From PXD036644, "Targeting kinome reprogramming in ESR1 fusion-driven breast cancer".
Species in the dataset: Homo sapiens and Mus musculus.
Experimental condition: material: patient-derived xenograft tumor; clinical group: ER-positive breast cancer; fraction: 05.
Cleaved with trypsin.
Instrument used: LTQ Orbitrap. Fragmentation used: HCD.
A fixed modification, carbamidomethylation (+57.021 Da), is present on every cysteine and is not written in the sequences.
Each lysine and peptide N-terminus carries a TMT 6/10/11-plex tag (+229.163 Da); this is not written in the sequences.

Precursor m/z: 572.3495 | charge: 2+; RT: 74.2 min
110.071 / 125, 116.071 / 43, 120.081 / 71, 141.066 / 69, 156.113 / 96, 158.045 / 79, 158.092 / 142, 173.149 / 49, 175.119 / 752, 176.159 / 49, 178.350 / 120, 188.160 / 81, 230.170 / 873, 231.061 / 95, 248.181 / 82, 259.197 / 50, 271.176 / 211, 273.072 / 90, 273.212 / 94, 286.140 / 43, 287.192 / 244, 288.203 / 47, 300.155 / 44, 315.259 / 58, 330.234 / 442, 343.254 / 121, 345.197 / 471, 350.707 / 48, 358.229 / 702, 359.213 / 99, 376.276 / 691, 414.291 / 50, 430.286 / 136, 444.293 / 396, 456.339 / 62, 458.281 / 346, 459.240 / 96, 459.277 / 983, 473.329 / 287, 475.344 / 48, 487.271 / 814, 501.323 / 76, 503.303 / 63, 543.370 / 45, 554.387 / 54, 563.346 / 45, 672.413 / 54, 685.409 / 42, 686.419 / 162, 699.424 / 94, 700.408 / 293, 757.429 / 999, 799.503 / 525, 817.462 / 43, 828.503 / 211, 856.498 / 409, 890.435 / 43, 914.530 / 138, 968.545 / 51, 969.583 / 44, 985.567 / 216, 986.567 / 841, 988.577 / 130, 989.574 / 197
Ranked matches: {"DILEGVLR": 0.98}
Modifications: only the fixed ones | Elemental formula: C48[13C]4H91N12[15N]O15 | Share of listed intensity explained: 44% | Bonds covered: 6 of 7 | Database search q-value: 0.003 | Precursor neutral mass: 1142.684 Da
Annotated peaks: y1-NH3+ = 158.092, y1+ = 175.119, tag ion = 230.170, y2-NH3+ = 271.176, int. EGV = 286.140, y2+ = 288.203, int. LEG = 300.155, b1+ = 345.197, a2+ = 430.286, y4+ = 444.293, b2+ = 458.281, a3+ = 543.370, precursor-H2O++ = 563.346, a4+ = 672.413, y6+ = 686.419, b4+ = 700.408, b5+ = 757.429, y7+ = 799.503, a6+ = 828.503, b6+ = 856.498, b7+ = 969.583